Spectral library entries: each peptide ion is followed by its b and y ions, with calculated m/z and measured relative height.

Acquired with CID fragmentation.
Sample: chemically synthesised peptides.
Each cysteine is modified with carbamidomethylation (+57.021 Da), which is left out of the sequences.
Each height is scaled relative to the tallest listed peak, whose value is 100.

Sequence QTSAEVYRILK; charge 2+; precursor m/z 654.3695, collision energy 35
230.114 | 13% "b2"
260.197 | 19% "y2"
317.146 | 4% "b3"
373.281 | 15% "y3"
388.183 | 3% "b4"
396.261 | 5% "y6^2"
460.782 | 4% "y7^2"
468.233 | 18% "b8^2"
496.300 | 8% "y8^2"
517.225 | 10% "b5"
524.775 | 29% "b9^2"
529.382 | 41% "y4"
539.816 | 43% "y9^2"
581.317 | 100% "b10^2"
590.340 | 32% "y10^2"
616.294 | 16% "b6"
692.445 | 74% "y5"
779.357 | 4% "b7"
791.514 | 73% "y6"
920.556 | 38% "y7"
935.458 | 13% "b8"
991.594 | 29% "y8"
1048.542 | 31% "b9"
1078.625 | 74% "y9"
1161.626 | 57% "b10"
1179.673 | 14% "y10"

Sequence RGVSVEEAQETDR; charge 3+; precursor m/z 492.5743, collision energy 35
175.119 | 5% "y1"
200.619 | 2% "b4^2"
250.153 | 1% "b5^2"
260.622 | 3% "y4^2"
290.146 | 13% "y2"
313.198 | 4% "b3"
314.674 | 12% "b6^2"
324.651 | 16% "y5^2"
360.170 | 15% "y6^2"
379.196 | 31% "b7^2"
391.194 | 56% "y3"
400.230 | 15% "b4"
414.714 | 100% "b8^2"
424.691 | 12% "y7^2"
478.743 | 65% "b9^2"
499.299 | 16% "b5"
520.236 | 73% "y4"
543.265 | 78% "b10^2"
582.262 | 2% "y10^2"
593.789 | 19% "b11^2"
628.341 | 29% "b6"
631.797 | 9% "y11^2"
648.295 | 60% "y5"
651.302 | 14% "b12^2"
660.307 | 6% "y12^2"
719.332 | 13% "y6"
757.384 | 41% "b7"
828.421 | 16% "b8"
848.374 | 5% "y7"
956.480 | 3% "b9"

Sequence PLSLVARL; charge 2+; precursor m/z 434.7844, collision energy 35
211.144 | 27% "b2"
288.203 | 3% "y2"
298.176 | 10% "b3"
359.240 | 16% "y3"
369.237 | 18% "b7^2"
411.260 | 8% "b4"
458.309 | 22% "y4"
510.329 | 6% "b5"
571.393 | 12% "y5"
581.366 | 1% "b6"
658.425 | 100% "y6"
771.509 | 7% "y7"

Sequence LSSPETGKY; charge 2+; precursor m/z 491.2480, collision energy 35
182.081 | 11% "y1"
201.123 | 26% "b2"
288.155 | 4% "b3"
347.674 | 7% "y6^2"
367.198 | 11% "y3"
391.190 | 52% "y7^2"
468.245 | 22% "y4"
514.251 | 4% "b5"
597.288 | 7% "y5"
694.341 | 74% "y6"
781.373 | 100% "y7"
800.415 | 22% "b8"
868.405 | 19% "y8"

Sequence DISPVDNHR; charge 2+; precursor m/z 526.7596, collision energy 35
175.119 | 1% "y1"
229.118 | 9% "b2"
312.178 | 4% "y2"
316.150 | 7% "b3"
320.662 | 2% "y5^2"
369.188 | 49% "y6^2"
413.203 | 100% "b4"
426.221 | 9% "y3"
469.246 | 35% "y8^2"
512.271 | 1% "b5"
541.248 | 11% "y4"
627.298 | 1% "b6"
640.316 | 5% "y5"
737.369 | 34% "y6"
824.401 | 18% "y7"

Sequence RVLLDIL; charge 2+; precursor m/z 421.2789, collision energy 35
132.102 | 17% "y1"
245.186 | 7% "y2"
355.732 | 32% "b6^2"
360.213 | 4% "y3"
369.261 | 2% "b3"
473.297 | 2% "y4"
482.345 | 7% "b4"
597.372 | 24% "b5"
710.456 | 100% "b6"

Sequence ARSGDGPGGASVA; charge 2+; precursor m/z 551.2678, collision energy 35
189.123 | 2% "y2"
228.146 | 1% "b2"
276.155 | 2% "y3"
404.214 | 2% "y5"
413.694 | 5% "b10^2"
457.210 | 8% "b11^2"
487.226 | 8% "b5"
506.744 | 100% "b12^2"
544.247 | 4% "b6"
615.310 | 5% "y8"
698.322 | 4% "b8"
755.343 | 4% "b9"
826.380 | 16% "b10"
874.390 | 4% "y11"
913.412 | 12% "b11"

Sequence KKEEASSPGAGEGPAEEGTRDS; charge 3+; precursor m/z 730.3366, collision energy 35
221.077 | 1% "y2"
257.197 | 1% "b2"
258.145 | 1% "b4^2"
337.179 | 4% "b6^2"
377.178 | 11% "y3"
380.695 | 1% "b7^2"
386.240 | 2% "b3"
429.222 | 2% "b8^2"
432.688 | 1% "y8^2"
457.733 | 8% "b9^2"
478.226 | 11% "y4"
481.215 | 78% "y9^2"
493.251 | 12% "b10^2"
509.725 | 40% "y10^2"
515.282 | 6% "b4"
521.762 | 13% "b11^2"
535.247 | 74% "y5"
574.247 | 7% "y11^2"
586.320 | 72% "b5"
602.757 | 25% "y12^2"
614.794 | 49% "b13^2"
638.276 | 9% "y13^2"
663.320 | 14% "b14^2"
664.290 | 94% "y6"
666.787 | 7% "y14^2"
673.352 | 19% "b6"
698.839 | 51% "b15^2"
715.313 | 54% "y15^2"
758.829 | 30% "y16^2"
760.384 | 54% "b7"
763.360 | 71% "b16^2"
793.332 | 71% "y7"
802.345 | 5% "y17^2"
827.881 | 71% "b17^2"
837.864 | 7% "y18^2"
856.392 | 13% "b18^2"
857.436 | 6% "b8"
864.369 | 27% "y8"
902.385 | 3% "y19^2"
906.916 | 15% "b19^2"
914.458 | 13% "b9"
961.422 | 100% "y9"
966.906 | 2% "y20^2"
984.966 | 6% "b20^2"
985.495 | 43% "b10"
1018.444 | 96% "y10"
1030.954 | 13% "y21^2"
1042.516 | 16% "b11"
1147.486 | 10% "y11"
1171.559 | 45% "b12"
1204.508 | 24% "y12"
1228.580 | 33% "b13"
1275.545 | 3% "y13"
1332.566 | 4% "y14"
1429.619 | 2% "y15"

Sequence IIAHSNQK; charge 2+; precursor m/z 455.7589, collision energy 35
147.113 | 6% "y1"
218.139 | 4% "b4^2"
227.175 | 25% "b2"
261.655 | 3% "b5^2"
298.213 | 8% "b3"
307.156 | 8% "y5^2"
342.675 | 70% "y6^2"
382.706 | 2% "b7^2"
389.214 | 4% "y3"
399.217 | 19% "y7^2"
435.271 | 14% "b4"
476.246 | 19% "y4"
522.303 | 3% "b5"
613.305 | 26% "y5"
636.346 | 4% "b6"
684.342 | 100% "y6"
764.405 | 21% "b7"
797.426 | 5% "y7"

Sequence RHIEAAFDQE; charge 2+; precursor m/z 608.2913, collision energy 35
276.119 | 19% "y2"
294.167 | 9% "b2"
339.688 | 6% "b6^2"
391.146 | 28% "y3"
407.251 | 25% "b3"
413.222 | 9% "b7^2"
470.735 | 81% "b8^2"
530.241 | 9% "y9^2"
534.765 | 100% "b9^2"
536.294 | 66% "b4"
538.214 | 38% "y4"
678.368 | 84% "b6"
680.289 | 19% "y6"
809.331 | 19% "y7"
825.437 | 78% "b7"
922.415 | 9% "y8"
940.464 | 69% "b8"
1068.522 | 9% "b9"

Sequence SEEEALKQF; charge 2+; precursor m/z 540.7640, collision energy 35
166.086 | 27% "y1"
217.082 | 24% "b2"
294.145 | 46% "y2"
346.124 | 12% "b3"
394.195 | 4% "b7^2"
422.240 | 93% "y3"
432.727 | 6% "y7^2"
458.225 | 41% "b8^2"
475.167 | 15% "b4"
535.324 | 6% "y4"
546.204 | 8% "b5"
606.361 | 25% "y5"
659.288 | 100% "b6"
735.404 | 19% "y6"
787.383 | 51% "b7"
864.446 | 38% "y7"
915.442 | 92% "b8"